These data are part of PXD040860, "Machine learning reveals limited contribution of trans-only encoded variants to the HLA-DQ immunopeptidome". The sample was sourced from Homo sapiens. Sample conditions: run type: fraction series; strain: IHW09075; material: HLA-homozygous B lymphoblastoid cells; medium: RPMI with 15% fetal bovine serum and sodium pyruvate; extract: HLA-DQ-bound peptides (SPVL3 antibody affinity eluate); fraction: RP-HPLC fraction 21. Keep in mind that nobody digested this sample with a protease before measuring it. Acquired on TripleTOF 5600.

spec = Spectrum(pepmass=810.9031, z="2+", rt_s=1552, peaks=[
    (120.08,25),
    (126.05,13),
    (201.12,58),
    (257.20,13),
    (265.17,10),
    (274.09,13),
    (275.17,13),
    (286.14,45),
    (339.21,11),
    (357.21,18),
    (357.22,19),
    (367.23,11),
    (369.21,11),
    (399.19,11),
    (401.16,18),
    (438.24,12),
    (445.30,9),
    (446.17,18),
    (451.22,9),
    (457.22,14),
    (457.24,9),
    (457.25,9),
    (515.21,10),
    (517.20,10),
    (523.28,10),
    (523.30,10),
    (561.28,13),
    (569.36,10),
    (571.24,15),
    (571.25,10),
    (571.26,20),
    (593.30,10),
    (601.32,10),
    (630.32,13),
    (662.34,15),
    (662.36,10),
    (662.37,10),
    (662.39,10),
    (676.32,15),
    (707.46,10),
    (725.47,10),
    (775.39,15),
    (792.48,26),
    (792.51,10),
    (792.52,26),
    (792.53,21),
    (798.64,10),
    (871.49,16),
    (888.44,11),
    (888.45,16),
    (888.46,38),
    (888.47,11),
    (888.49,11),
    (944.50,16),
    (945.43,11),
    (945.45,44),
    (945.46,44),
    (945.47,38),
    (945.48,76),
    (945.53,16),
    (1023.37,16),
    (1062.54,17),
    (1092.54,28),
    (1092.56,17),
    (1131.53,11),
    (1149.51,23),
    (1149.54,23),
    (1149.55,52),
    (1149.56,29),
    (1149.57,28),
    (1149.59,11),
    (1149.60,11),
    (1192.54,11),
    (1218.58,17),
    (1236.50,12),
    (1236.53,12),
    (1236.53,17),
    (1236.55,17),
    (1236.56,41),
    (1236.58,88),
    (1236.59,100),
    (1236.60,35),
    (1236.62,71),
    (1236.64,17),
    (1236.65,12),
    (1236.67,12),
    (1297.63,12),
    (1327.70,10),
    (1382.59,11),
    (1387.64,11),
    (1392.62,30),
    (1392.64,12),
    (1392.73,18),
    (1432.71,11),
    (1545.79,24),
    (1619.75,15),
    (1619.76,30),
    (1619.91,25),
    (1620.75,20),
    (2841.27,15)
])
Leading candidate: DIGVSGFGPETAIDRS
Confidence in the match: confident, 99%
Elemental formula: C69H109N19O26
Theoretical neutral mass: 1619.7791 Da
Precursor error: +7.7 ppm
Matched intensity: 23%
Bonds covered: 10 of 15
Source protein: Low-density lipoprotein receptor-related protein 2 (LRP2, P98164)
Taxon: Homo sapiens
Precursor neutral mass: 1619.792 Da
Order not fixed by the main ion series: D1-I2, P9-E10, I13-S16
Annotated peaks: 561.28 y5 | 662.36 y6 | 888.44 y8 | 945.47 y9 | 1092.54 y10 | 1149.55 y11 | 1236.59 y12 | 1392.64 y14 | 286.14 b3 | 676.32 b7 | 1131.53 b12 | 1218.58 y12-H2O | 201.12 a2 | 357.22 internal-IGVS | 399.19 internal-PETA | 120.08 Imm-F